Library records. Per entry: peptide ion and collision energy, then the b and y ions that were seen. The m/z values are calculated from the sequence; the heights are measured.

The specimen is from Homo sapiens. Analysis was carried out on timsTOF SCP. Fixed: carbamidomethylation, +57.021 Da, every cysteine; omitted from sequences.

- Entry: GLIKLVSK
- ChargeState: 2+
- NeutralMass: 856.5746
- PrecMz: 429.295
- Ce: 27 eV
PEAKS
[234.1448:0.840] (y(2))
[333.2133:0.370] (y(3))
[412.2918:0.500] (b(4))
[446.2973:0.720] (y(4))
[525.3759:1.000] (b(5))
[574.3923:0.820] (y(5))
[624.4443:0.340] (b(6))
[687.4763:0.620] (y(6))
$$$$

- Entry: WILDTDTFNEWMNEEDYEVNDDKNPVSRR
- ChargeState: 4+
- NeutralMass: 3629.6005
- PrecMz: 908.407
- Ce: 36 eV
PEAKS
[300.1707:0.968] (b(2))
[413.2547:0.463] (b(3))
[418.2521:0.242] (y(3))
[428.7592:0.968] (y(7)^2+)
[486.2727:0.600] (y(8)^2+)
[528.2817:0.232] (b(4))
[600.8076:0.537] (y(10)^2+)
[614.3733:0.105] (y(5))
[629.3293:0.726] (b(5))
[650.3419:0.663] (y(11)^2+)
[714.8631:0.790] (y(12)^2+)
[744.3563:0.442] (b(6))
[796.3948:0.684] (y(13)^2+)
[845.4040:0.284] (b(7))
[853.9083:1.000] (y(14)^2+)
[856.5112:0.421] (y(7))
[918.4296:0.863] (y(15)^2+)
[971.5381:0.716] (y(8))
[982.9509:0.895] (y(16)^2+)
[992.4724:0.379] (b(8))
[1039.9723:0.642] (y(17)^2+)
[1105.4926:0.621] (y(18)^2+)
[1106.5153:0.421] (b(9))
[1235.5579:0.526] (b(10))
$$$$

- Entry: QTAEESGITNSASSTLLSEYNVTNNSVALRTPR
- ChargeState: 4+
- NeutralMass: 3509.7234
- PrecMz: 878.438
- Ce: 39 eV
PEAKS
[559.2358:0.869] (b(5))
[614.8415:0.881] (y(11)^2+)
[646.2679:0.697] (b(6))
[664.3757:0.803] (y(12)^2+)
[703.2893:1.000] (b(7))
[721.3972:0.342] (y(13)^2+)
[816.3734:0.763] (b(8))
[867.4501:0.526] (y(15)^2+)
[967.5081:0.697] (y(17)^2+)
$$$$

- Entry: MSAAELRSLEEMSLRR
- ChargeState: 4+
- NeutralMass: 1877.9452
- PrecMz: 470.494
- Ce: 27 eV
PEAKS
[331.6920:0.604] (y(5)^2+)
[396.2133:1.000] (y(6)^2+)
[444.3041:0.319] (y(3))
[517.2766:0.681] (y(8)^2+)
[531.3362:0.923] (y(4))
[638.8431:0.593] (y(10)^2+)
[662.3766:0.417] (y(5))
[759.9065:0.747] (y(12)^2+)
[791.4193:0.450] (y(6))
$$$$

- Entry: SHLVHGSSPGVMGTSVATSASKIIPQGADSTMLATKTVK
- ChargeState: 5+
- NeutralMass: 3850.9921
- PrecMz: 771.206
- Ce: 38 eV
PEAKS
[225.0982:0.456] (b(2))
[338.1823:0.432] (b(3))
[347.2289:0.200] (y(3))
[403.2012:0.600] (b(8)^2+)
[437.2507:0.296] (b(4))
[475.3239:0.632] (y(4))
[480.2383:0.728] (b(10)^2+)
[529.7725:0.480] (b(11)^2+)
[576.3715:0.096] (y(5))
[623.8035:1.000] (b(13)^2+)
[631.3311:0.160] (b(6))
[647.4086:0.792] (y(6))
[760.4927:0.680] (y(7))
[774.4085:0.240] (y(15)^2+)
[805.3951:0.416] (b(8))
[887.4926:0.312] (y(17)^2+)
$$$$

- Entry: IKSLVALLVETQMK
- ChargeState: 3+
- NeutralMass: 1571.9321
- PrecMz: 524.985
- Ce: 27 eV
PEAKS
[278.1533:0.200] (y(2))
[306.7076:0.624] (b(6)^2+)
[406.2119:0.528] (y(3))
[469.3259:0.512] (b(9)^2+)
[507.2596:0.528] (y(4))
[541.3708:0.072] (b(5))
[566.3257:1.000] (y(10)^2+)
[612.4079:0.176] (b(6))
[636.3021:0.504] (y(5))
[713.9205:0.776] (b(13)^2+)
[725.4920:0.160] (b(7))
[735.3705:0.408] (y(6))
[838.5760:0.608] (b(8))
[848.4546:0.472] (y(7))
$$$$

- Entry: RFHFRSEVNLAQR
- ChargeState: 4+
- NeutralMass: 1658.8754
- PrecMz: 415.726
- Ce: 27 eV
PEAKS
[221.1215:0.530] (b(3)^2+)
[303.1775:0.396] (y(2))
[304.1768:0.152] (b(2))
[372.7063:0.317] (b(5)^2+)
[374.2146:1.000] (y(3))
[416.2223:0.421] (b(6)^2+)
[441.2357:0.573] (b(3))
[458.7460:0.342] (y(8)^2+)
[480.7436:0.585] (b(7)^2+)
[487.2987:0.530] (y(4))
[530.2778:0.762] (b(8)^2+)
[587.2993:0.372] (b(9)^2+)
[588.3041:0.262] (b(4))
[601.3416:0.396] (y(5))
[643.8412:0.561] (b(10)^2+)
$$$$